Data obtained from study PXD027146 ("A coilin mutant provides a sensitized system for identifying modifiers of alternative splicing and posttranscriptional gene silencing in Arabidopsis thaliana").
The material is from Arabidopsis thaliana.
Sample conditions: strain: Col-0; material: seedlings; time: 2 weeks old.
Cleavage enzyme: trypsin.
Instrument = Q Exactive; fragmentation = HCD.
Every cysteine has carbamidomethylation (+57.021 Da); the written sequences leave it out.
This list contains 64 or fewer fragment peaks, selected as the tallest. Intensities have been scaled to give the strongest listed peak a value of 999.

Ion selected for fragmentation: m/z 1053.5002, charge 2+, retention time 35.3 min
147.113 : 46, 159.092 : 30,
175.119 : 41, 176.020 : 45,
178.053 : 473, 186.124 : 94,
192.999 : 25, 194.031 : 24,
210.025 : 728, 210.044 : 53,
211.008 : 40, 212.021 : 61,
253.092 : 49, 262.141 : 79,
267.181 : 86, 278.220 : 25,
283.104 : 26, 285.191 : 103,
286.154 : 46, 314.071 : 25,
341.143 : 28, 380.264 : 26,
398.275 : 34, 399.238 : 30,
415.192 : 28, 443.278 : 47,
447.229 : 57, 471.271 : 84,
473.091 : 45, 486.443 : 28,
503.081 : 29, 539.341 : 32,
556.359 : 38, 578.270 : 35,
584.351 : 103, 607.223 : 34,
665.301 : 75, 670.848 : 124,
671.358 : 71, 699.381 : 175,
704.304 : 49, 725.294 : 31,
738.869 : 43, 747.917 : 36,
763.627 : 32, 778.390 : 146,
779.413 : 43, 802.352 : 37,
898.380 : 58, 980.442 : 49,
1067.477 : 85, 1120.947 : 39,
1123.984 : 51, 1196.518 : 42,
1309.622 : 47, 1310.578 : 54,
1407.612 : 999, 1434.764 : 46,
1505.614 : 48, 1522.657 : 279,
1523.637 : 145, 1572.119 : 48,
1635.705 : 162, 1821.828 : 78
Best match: GKVWLDPNESSDISMANSR, very strong, 99%
Calculated monoisotopic mass: 2104.9848 Da
Error: +0.5 ppm
Bonds covered: 14 of 18
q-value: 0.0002
Order not fixed by the main ion series: G1-K2, S11-D12, A16-S18
Ions assigned:
ion	m/z
y13	1407.612
y14	1522.657
b6	699.381
y15	1635.705
y7	778.390
b3	285.191
b5	584.351
b2	186.124
b3-18	267.181
y10	1067.477
b4	471.271
y6	665.301
y4	447.229
y12	1310.578
y9	980.442
y13(2+)	704.304
y14-17	1505.614
a4	443.278
int VW	286.154
b7-17	779.413
y11	1196.518
y1	175.119
a5	556.359
y5	578.270
int VWL	399.238
immonium W	159.092
int PNE	341.143